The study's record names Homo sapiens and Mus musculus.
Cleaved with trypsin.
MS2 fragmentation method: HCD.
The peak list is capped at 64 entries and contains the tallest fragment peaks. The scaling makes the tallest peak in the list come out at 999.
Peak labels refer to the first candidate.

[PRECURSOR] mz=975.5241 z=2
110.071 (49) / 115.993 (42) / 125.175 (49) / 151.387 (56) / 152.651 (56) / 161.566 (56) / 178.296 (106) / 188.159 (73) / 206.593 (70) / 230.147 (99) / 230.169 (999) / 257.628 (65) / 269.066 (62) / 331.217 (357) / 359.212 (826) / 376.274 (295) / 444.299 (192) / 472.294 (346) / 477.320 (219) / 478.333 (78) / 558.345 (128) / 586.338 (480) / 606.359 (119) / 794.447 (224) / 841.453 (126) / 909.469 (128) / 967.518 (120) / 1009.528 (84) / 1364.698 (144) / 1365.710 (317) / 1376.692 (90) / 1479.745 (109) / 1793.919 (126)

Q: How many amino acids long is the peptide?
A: Residues: 14.

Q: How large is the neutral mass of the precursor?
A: With 1.00728 as the proton mass, (m/z − 1.00728) × 2 = 1949.034 Da.

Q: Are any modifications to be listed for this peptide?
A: Yes. Mods: a TMT 6/10/11-plex tag on the N-terminus and a TMT 6/10/11-plex tag on K14.

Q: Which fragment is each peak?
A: cleaved tag = 230.17, a1 = 331.22, b1 = 359.21, y1 = 376.27, a2 = 444.30, b2 = 472.29, y2 = 477.32, a3 = 558.35, b3 = 586.34, y3 = 606.36, y5 = 794.45, b6 = 841.45, y6 = 909.47, y11 = 1364.70

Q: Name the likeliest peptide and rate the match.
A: [TMT6plex]-EINPSATVDSTETK[TMT6plex]
Est. probability: 0.99

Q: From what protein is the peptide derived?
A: Serine/threonine-protein kinase Nek1 (Nek1, P51954, Mus musculus), residues 811 to 824.

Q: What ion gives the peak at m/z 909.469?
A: The annotation at m/z 909.469 is y6, which stands for the last 6 residues (DSTETK), charge 1+.

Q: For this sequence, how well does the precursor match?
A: The theoretical value, m/z 975.5252, yields a relative error of -1.2 ppm.

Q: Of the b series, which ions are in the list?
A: b1, b2, b3 and b6.